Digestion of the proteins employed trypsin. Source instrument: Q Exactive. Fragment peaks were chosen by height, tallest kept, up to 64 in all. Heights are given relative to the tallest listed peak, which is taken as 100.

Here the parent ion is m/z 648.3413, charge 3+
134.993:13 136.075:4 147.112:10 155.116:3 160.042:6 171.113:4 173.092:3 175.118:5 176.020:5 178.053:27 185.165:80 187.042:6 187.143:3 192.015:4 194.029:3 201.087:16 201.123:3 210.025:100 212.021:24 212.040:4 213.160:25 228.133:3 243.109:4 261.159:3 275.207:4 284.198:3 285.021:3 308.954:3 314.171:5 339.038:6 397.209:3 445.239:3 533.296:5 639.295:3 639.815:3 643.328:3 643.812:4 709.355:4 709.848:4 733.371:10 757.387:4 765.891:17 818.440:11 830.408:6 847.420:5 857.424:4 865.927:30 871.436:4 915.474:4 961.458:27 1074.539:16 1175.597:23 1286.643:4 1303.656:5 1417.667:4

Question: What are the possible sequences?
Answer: LVAELNQTLNNAEEEKK, probability 99%

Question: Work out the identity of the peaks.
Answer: 147.112 (y1), 275.207 (y2), 533.296 (y4), 733.371 (y6), 847.420 (y7), 961.458 (y8), 1074.539 (y9), 1175.597 (y10), 1303.656 (y11), 1417.667 (y12), 709.355 (y12^2+), 765.891 (y13^2+), 830.408 (y14^2+), 865.927 (y15^2+), 915.474 (y16^2+), 213.160 (b2), 284.198 (b3), 1286.643 (y11-NH3), 643.328 (y11-H2O^2+), 643.812 (y11-NH3^2+), 757.387 (y13-NH3^2+), 857.424 (y15-NH3^2+), 185.165 (a2), 171.113 (int(VA)), 173.092 (int(AE-CO)), 201.087 (int(AE)), 228.133 (int(LN)), 243.109 (int(NQ)), 314.171 (int(AEL))

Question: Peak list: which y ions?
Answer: y1, y2, y4, y6, y7, y8, y9, y10, y11, y12, y13, y14, y15 and y16.